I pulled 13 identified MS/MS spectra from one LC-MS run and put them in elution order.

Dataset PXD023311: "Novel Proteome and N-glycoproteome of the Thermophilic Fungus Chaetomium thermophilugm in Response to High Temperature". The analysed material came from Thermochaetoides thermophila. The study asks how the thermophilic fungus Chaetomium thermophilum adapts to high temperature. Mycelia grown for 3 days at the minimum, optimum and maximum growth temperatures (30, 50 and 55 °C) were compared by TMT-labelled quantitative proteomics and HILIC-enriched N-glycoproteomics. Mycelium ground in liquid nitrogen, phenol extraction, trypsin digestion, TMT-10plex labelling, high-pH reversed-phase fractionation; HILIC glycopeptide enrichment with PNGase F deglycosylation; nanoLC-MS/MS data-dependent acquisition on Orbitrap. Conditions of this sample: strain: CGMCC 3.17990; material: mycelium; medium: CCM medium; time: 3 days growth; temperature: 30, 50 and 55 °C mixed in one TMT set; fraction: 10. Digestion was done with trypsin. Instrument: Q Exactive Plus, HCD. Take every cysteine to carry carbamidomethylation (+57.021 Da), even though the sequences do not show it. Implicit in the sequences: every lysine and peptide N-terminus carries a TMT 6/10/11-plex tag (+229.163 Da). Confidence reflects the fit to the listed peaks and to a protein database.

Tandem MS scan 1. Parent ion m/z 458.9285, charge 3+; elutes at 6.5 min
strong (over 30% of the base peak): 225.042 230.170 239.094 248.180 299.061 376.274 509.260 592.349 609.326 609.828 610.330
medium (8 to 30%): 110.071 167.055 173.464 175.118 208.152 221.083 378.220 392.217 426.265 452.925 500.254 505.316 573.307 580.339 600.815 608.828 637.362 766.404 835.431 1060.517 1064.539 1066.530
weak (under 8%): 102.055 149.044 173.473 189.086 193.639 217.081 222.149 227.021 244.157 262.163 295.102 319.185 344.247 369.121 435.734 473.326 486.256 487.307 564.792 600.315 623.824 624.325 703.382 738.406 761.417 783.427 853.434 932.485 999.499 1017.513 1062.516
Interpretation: RGPGGESEK
Assignment confidence: 0.99
Modified residues: only the fixed ones; Error: -2.3 ppm; Explained intensity: 35%; Measured neutral mass: 1373.764 Da
Ions assigned:
m/z 102.055: immonium E
m/z 193.639: b1²⁺
m/z 222.149: b2²⁺
m/z 230.170: intact tag
m/z 244.157: y2-H2O²⁺
m/z 262.163: b3-NH3²⁺
m/z 319.185: b5-NH3²⁺
m/z 376.274: y1
m/z 392.217: b6²⁺
m/z 426.265: b2-NH3
m/z 435.734: b7²⁺
m/z 452.925: parent-H2O³⁺
m/z 486.256: y8-H2O²⁺
m/z 487.307: y2-H2O
m/z 500.254: b8²⁺
m/z 505.316: y2
m/z 580.339: b4-NH3
m/z 592.349: y3
m/z 637.362: b5-NH3
m/z 703.382: y4-H2O
m/z 766.404: b6-NH3
m/z 783.427: b6
m/z 835.431: y6
m/z 853.434: b7-NH3
m/z 932.485: y7
m/z 999.499: b8

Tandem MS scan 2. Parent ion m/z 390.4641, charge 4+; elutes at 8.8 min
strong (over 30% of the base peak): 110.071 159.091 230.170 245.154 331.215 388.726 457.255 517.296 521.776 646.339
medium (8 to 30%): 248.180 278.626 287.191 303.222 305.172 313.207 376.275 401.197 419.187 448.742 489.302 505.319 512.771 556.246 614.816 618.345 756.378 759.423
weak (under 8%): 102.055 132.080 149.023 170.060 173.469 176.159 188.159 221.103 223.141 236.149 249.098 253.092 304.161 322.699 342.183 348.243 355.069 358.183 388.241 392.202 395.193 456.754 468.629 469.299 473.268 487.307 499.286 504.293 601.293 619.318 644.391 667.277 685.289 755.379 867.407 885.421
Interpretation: TWEHDREK
Assignment confidence: 0.99
Modified residues: only the fixed ones; Error: -2.1 ppm; Explained intensity: 69%; Measured neutral mass: 1557.827 Da
Ions assigned:
m/z 102.055: immonium E
m/z 110.071: immonium H
m/z 159.091: immonium W
m/z 230.170: intact tag
m/z 253.092: int(HD)
m/z 303.222: a1
m/z 305.172: y5³⁺
m/z 322.699: y3-NH3²⁺
m/z 331.215: b1
m/z 376.275: y1
m/z 388.726: y4²⁺
m/z 392.202: b4²⁺
m/z 395.193: b7³⁺
m/z 448.742: y5-NH3²⁺
m/z 457.255: y5²⁺
m/z 487.307: y2-H2O
m/z 489.302: a2
m/z 499.286: b2-H2O
m/z 505.319: y2
m/z 512.771: y6-H2O²⁺
m/z 517.296: b2
m/z 521.776: y6²⁺
m/z 614.816: y7²⁺
m/z 618.345: a3
m/z 644.391: y3-NH3
m/z 646.339: b3
m/z 759.423: y4-NH3

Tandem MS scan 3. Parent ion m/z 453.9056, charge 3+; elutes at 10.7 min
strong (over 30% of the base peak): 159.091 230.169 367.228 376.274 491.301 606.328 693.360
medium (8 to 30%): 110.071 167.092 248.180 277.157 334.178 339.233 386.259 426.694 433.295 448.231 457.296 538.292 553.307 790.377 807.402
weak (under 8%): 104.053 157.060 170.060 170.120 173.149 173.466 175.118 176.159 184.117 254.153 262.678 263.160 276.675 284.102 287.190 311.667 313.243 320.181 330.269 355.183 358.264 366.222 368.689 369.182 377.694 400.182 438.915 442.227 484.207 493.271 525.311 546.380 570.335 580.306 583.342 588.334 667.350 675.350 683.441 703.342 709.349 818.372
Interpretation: HWNSDDK
Assignment confidence: 0.99
Modified residues: only the fixed ones; Error: -2.6 ppm; Explained intensity: 71%; Measured neutral mass: 1358.695 Da
Ions assigned:
m/z 110.071: immonium H
m/z 159.091: immonium W
m/z 184.117: b1²⁺
m/z 230.169: intact tag
m/z 277.157: b2²⁺
m/z 334.178: b3²⁺
m/z 339.233: a1
m/z 358.264: y1-H2O
m/z 367.228: b1
m/z 368.689: b4-H2O²⁺
m/z 369.182: b4-NH3²⁺
m/z 376.274: y1
m/z 377.694: b4²⁺
m/z 426.694: b5-NH3²⁺
m/z 448.231: parent-NH3³⁺
m/z 484.207: b6-NH3²⁺
m/z 491.301: y2
m/z 525.311: a2
m/z 553.307: b2
m/z 606.328: y3
m/z 667.350: b3
m/z 675.350: y4-H2O
m/z 693.360: y4
m/z 790.377: y5-NH3
m/z 807.402: y5

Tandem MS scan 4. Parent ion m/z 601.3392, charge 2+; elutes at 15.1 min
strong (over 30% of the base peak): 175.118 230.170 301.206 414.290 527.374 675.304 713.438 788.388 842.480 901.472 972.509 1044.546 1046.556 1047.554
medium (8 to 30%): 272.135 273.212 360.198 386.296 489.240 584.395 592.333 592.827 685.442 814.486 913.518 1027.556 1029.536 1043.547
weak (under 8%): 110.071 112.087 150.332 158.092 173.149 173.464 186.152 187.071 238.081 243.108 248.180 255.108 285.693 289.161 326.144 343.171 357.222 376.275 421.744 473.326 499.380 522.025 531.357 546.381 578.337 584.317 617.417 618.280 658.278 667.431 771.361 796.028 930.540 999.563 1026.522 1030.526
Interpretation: AILGEEANR
Assignment confidence: 0.99
Modified residues: only the fixed ones; Error: -2.2 ppm; Explained intensity: 61%; Measured neutral mass: 1200.664 Da
Ions assigned:
m/z 112.087: immonium R-NH3
m/z 158.092: y1-NH3
m/z 175.118: y1
m/z 187.071: int(GE)
m/z 230.170: intact tag
m/z 272.135: y2-NH3
m/z 273.212: a1
m/z 289.161: y2
m/z 301.206: b1
m/z 343.171: y3-NH3
m/z 360.198: y3
m/z 386.296: a2
m/z 414.290: b2
m/z 489.240: y4
m/z 499.380: a3
m/z 527.374: b3
m/z 584.395: b4
m/z 592.333: parent-H2O²⁺
m/z 592.827: parent-NH3²⁺
m/z 618.280: y5
m/z 658.278: y6-NH3
m/z 675.304: y6
m/z 685.442: a5
m/z 713.438: b5
m/z 771.361: y7-NH3
m/z 788.388: y7
m/z 814.486: a6
m/z 842.480: b6
m/z 901.472: y8
m/z 913.518: b7
m/z 999.563: a8
m/z 1027.556: b8

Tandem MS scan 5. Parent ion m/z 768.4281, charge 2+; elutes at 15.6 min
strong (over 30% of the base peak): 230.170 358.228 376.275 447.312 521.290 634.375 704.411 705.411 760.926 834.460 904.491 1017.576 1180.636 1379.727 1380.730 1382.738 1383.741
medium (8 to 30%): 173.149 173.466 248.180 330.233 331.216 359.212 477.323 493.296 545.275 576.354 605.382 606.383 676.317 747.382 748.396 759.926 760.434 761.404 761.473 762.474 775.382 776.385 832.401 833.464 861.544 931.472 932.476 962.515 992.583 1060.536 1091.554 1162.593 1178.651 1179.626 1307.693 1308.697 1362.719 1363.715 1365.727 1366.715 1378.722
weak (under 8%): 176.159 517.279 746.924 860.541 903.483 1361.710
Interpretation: EGEMVGVQTK
Assignment confidence: 0.90
Modified residues: only the fixed ones; Error: -0.9 ppm; Explained intensity: 18%; Measured neutral mass: 1534.842 Da
Ions assigned:
m/z 230.170: intact tag
m/z 331.216: a1
m/z 359.212: b1
m/z 376.275: y1
m/z 477.323: y2
m/z 517.279: a3
m/z 545.275: b3
m/z 605.382: y3
m/z 676.317: b4
m/z 761.473: y5
m/z 775.382: b5
m/z 832.401: b6
m/z 860.541: y6
m/z 903.483: a7
m/z 931.472: b7

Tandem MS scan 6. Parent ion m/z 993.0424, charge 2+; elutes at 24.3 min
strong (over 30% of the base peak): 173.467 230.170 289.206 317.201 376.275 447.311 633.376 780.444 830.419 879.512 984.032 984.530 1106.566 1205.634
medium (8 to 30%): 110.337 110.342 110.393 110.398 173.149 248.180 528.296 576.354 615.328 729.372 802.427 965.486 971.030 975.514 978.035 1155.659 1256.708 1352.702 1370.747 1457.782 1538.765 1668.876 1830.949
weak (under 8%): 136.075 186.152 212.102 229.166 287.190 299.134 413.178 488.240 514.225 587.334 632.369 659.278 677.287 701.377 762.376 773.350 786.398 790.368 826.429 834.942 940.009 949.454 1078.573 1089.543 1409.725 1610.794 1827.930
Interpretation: SPNSNTYIVFGEAK
Assignment confidence: 0.99
Modified residues: only the fixed ones; Error: +1.6 ppm; Explained intensity: 82%; Measured neutral mass: 1984.070 Da
Ions assigned:
m/z 136.075: immonium Y
m/z 212.102: int(PN)
m/z 230.170: intact tag
m/z 289.206: a1
m/z 299.134: int(PNS)
m/z 317.201: b1
m/z 376.275: y1
m/z 413.178: int(PNSN)
m/z 447.311: y2
m/z 514.225: int(PNSNT)
m/z 528.296: b3
m/z 576.354: y3
m/z 587.334: a4
m/z 615.328: b4
m/z 633.376: y4
m/z 677.287: int(PNSNTY)
m/z 701.377: a5
m/z 729.372: b5
m/z 780.444: y5
m/z 802.427: a6
m/z 826.429: y13-NH3²⁺
m/z 830.419: b6
m/z 834.942: y13²⁺
m/z 879.512: y6
m/z 984.032: parent-H2O²⁺
m/z 984.530: parent-NH3²⁺
m/z 1078.573: a8
m/z 1089.543: b8-NH3
m/z 1106.566: b8
m/z 1155.659: y8
m/z 1205.634: b9
m/z 1256.708: y9
m/z 1352.702: b10
m/z 1370.747: y10
m/z 1409.725: b11
m/z 1457.782: y11
m/z 1538.765: b12
m/z 1668.876: y13

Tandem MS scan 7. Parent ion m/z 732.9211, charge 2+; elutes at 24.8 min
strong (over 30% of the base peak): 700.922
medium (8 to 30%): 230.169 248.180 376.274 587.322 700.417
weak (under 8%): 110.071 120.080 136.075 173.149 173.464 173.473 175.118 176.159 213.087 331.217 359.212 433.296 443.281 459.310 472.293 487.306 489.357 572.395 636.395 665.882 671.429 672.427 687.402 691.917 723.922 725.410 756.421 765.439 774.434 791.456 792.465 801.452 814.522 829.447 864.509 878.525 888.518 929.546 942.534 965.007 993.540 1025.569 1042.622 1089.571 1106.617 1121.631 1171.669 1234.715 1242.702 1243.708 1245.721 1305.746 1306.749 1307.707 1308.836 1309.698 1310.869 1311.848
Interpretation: ELDIELM(+15.99)K
Assignment confidence: 0.99
Modified residues: oxidation on M7; Error: -2.4 ppm; Explained intensity: 65%; Measured neutral mass: 1463.828 Da
Ions assigned:
m/z 230.169: intact tag
m/z 331.217: a1
m/z 359.212: b1
m/z 376.274: y1
m/z 459.310: y2-CH4SO
m/z 472.293: b2
m/z 572.395: y3-CH4SO
m/z 587.322: b3
m/z 636.395: y3
m/z 700.417: b4
m/z 700.922: parent-CH4SO²⁺
m/z 723.922: parent-H2O²⁺
m/z 765.439: y4
m/z 801.452: a5
m/z 814.522: y5-CH4SO
m/z 829.447: b5
m/z 878.525: y5
m/z 929.546: y6-CH4SO
m/z 942.534: b6
m/z 993.540: y6
m/z 1025.569: b7-CH4SO
m/z 1089.571: b7
m/z 1106.617: y7

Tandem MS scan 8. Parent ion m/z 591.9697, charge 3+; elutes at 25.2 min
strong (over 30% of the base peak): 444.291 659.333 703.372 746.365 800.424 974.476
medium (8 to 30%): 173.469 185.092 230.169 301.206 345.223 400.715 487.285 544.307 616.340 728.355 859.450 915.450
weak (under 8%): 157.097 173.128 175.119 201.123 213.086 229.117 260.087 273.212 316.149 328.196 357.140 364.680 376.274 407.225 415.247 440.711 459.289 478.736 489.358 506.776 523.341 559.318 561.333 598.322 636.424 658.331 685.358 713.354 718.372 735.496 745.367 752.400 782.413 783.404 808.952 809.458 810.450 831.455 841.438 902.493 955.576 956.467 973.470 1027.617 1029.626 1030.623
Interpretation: AWGDSLDPSGDVGIR
Assignment confidence: 0.99
Modified residues: only the fixed ones; Error: -1.3 ppm; Explained intensity: 88%; Measured neutral mass: 1772.887 Da
Ions assigned:
m/z 157.097: int(VG)
m/z 173.128: int(SL-CO)
m/z 175.119: y1
m/z 185.092: int(PS)
m/z 201.123: int(SL)
m/z 213.086: int(DP)
m/z 229.117: int(LD)
m/z 230.169: intact tag
m/z 260.087: int(GDS)
m/z 273.212: a1
m/z 301.206: b1
m/z 316.149: int(DSL)
m/z 328.196: y3-NH3
m/z 345.223: y3
m/z 357.140: int(DPSG)
m/z 400.715: y8²⁺
m/z 444.291: y4
m/z 459.289: a2
m/z 487.285: b2
m/z 544.307: b3
m/z 559.318: y5
m/z 616.340: y6
m/z 659.333: b4
m/z 685.358: y7-H2O
m/z 703.372: y7
m/z 718.372: a5
m/z 728.355: b5-H2O
m/z 746.365: b5
m/z 782.413: y8-H2O
m/z 783.404: y8-NH3
m/z 800.424: y8
m/z 831.455: a6
m/z 841.438: b6-H2O
m/z 859.450: b6
m/z 915.450: y9
m/z 956.467: b7-H2O
m/z 974.476: b7

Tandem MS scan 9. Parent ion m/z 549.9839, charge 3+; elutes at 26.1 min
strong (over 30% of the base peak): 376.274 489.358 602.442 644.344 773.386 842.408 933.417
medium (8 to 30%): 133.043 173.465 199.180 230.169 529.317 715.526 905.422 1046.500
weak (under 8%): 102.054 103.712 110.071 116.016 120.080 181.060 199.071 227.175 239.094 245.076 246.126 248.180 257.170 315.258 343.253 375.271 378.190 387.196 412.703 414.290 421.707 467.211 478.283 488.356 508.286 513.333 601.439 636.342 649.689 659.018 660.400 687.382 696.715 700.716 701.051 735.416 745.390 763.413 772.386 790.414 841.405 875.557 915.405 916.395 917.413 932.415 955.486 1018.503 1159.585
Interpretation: IADDECILIK
Assignment confidence: 0.99
Modified residues: only the fixed ones; Error: -1.2 ppm; Explained intensity: 78%; Measured neutral mass: 1646.930 Da
Ions assigned:
m/z 102.054: immonium E
m/z 133.043: immonium C(cam)
m/z 199.180: int(IL-CO)
m/z 227.175: int(IL)
m/z 230.169: intact tag
m/z 245.076: int(DE)
m/z 315.258: a1
m/z 343.253: b1
m/z 376.274: y1
m/z 414.290: b2
m/z 489.358: y2
m/z 529.317: b3
m/z 602.442: y3
m/z 644.344: b4
m/z 715.526: y4
m/z 745.390: a5
m/z 773.386: b5
m/z 875.557: y5
m/z 905.422: a6
m/z 915.405: b6-H2O
m/z 933.417: b6
m/z 1018.503: a7
m/z 1046.500: b7
m/z 1159.585: b8

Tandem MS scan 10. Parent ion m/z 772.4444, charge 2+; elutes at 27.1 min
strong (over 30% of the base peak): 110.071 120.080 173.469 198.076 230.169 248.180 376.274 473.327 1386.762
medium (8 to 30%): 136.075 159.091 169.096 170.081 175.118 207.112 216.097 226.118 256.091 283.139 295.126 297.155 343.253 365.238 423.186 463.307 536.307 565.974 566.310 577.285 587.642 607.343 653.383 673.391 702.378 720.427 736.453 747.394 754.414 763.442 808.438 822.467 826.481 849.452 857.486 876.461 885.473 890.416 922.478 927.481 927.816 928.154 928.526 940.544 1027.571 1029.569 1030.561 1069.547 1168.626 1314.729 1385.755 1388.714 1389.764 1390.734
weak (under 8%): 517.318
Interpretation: SSLSGFGGFVK
Assignment confidence: 0.99
Modified residues: only the fixed ones; Error: -4.5 ppm; Explained intensity: 25%; Measured neutral mass: 1542.874 Da
Ions assigned:
m/z 120.080: immonium F
m/z 230.169: intact tag
m/z 376.274: y1
m/z 517.318: b3
m/z 736.453: y5
m/z 763.442: parent-H2O²⁺
m/z 808.438: b6
m/z 922.478: b8
m/z 940.544: y7
m/z 1027.571: y8
m/z 1069.547: b9
m/z 1168.626: b10

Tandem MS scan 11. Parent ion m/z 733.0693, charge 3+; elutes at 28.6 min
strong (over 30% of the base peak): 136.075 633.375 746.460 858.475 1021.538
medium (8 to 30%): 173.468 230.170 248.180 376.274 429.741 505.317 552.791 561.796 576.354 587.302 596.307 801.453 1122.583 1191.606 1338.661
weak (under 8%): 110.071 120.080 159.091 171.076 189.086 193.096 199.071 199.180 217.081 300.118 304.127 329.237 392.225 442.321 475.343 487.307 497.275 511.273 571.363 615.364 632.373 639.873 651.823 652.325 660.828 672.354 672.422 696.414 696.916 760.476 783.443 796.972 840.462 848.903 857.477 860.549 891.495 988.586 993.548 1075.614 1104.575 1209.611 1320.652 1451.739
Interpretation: VIETEGYTSELLGAEK
Assignment confidence: 0.99
Modified residues: only the fixed ones; Error: -3.2 ppm; Explained intensity: 73%; Measured neutral mass: 2196.186 Da
Ions assigned:
m/z 136.075: immonium Y
m/z 171.076: int(TS-H2O)
m/z 189.086: int(TS)
m/z 199.071: int(SE-H2O)
m/z 217.081: int(SE)
m/z 230.170: intact tag
m/z 329.237: b1
m/z 376.274: y1
m/z 442.321: b2
m/z 487.307: y2-H2O
m/z 505.317: y2
m/z 571.363: b3
m/z 576.354: y3
m/z 615.364: y4-H2O
m/z 633.375: y4
m/z 746.460: y5
m/z 783.443: b5-H2O
m/z 801.453: b5
m/z 840.462: b6-H2O
m/z 858.475: b6
m/z 988.586: y7
m/z 993.548: a7
m/z 1021.538: b7
m/z 1075.614: y8
m/z 1104.575: b8-H2O
m/z 1122.583: b8
m/z 1191.606: b9-H2O
m/z 1209.611: b9
m/z 1320.652: b10-H2O
m/z 1338.661: b10
m/z 1451.739: b11

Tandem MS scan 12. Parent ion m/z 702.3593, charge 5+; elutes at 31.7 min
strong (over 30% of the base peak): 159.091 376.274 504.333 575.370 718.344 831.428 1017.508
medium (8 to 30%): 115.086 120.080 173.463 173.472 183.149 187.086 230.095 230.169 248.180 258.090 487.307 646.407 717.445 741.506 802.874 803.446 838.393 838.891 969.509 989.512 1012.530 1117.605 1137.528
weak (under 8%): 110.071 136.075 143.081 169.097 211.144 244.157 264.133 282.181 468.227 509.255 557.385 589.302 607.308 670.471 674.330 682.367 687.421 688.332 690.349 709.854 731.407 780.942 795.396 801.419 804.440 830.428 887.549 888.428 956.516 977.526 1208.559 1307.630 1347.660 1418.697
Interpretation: TEEELWPCPIASDKDFEDAVAAAQK
Assignment confidence: 0.99
Modified residues: only the fixed ones; Error: -7.0 ppm; Explained intensity: 68%; Measured neutral mass: 3506.760 Da
Ions assigned:
m/z 115.086: int(AA-CO)
m/z 120.080: immonium F
m/z 143.081: int(AA)
m/z 159.091: immonium W
m/z 183.149: int(PI-CO)
m/z 211.144: int(PI)
m/z 230.095: int(PC-CO)
m/z 230.169: intact tag
m/z 244.157: y2-NH3²⁺
m/z 258.090: int(PC)
m/z 282.181: int(PIA)
m/z 376.274: y1
m/z 468.227: int(PCPI)
m/z 487.307: y2-NH3
m/z 504.333: y2
m/z 575.370: y3
m/z 589.302: b3
m/z 646.407: y4
m/z 690.349: a4
m/z 717.445: y5
m/z 718.344: b4
m/z 831.428: b5
m/z 887.549: y7
m/z 989.512: a6
m/z 1012.530: y15²⁺
m/z 1017.508: b6
m/z 1117.605: y17²⁺
Probably co-isolated: TLLLAPPSLPALGAQGEAR/3 at m/z 702.08, with b3 557.385, b4 670.471, y7 688.332, b5 741.506, y8 801.419, y10 969.509

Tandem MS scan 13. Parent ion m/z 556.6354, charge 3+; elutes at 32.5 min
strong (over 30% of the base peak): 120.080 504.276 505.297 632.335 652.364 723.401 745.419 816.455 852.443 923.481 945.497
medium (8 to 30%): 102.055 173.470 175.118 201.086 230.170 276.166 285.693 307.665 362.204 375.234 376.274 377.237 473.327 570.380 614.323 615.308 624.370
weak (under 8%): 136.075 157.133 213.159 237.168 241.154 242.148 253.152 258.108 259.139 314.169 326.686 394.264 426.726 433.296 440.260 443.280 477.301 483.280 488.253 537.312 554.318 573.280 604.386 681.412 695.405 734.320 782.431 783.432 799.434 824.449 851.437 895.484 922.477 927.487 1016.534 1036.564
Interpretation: FQFAEAIQEVTR
Assignment confidence: 0.99
Modified residues: only the fixed ones; Error: -2.3 ppm; Explained intensity: 80%; Measured neutral mass: 1666.884 Da
Ions assigned:
m/z 102.055: immonium E
m/z 120.080: immonium F
m/z 175.118: y1
m/z 201.086: int(AE)
m/z 230.170: intact tag
m/z 242.148: int(IQ)
m/z 258.108: int(QE)
m/z 259.139: y2-NH3
m/z 276.166: y2
m/z 307.665: y5-H2O²⁺
m/z 314.169: int(EAI)
m/z 375.234: y3
m/z 377.237: b1
m/z 477.301: a2
m/z 504.276: y4
m/z 505.297: b2
m/z 614.323: y5-H2O
m/z 615.308: y5-NH3
m/z 624.370: a3
m/z 632.335: y5
m/z 652.364: b3
m/z 695.405: a4
m/z 723.401: b4
m/z 745.419: y6
m/z 799.434: y7-NH3
m/z 816.455: y7
m/z 824.449: a5
m/z 852.443: b5
m/z 895.484: a6
m/z 923.481: b6
m/z 927.487: y8-H2O
m/z 945.497: y8
m/z 1016.534: y9
m/z 1036.564: b7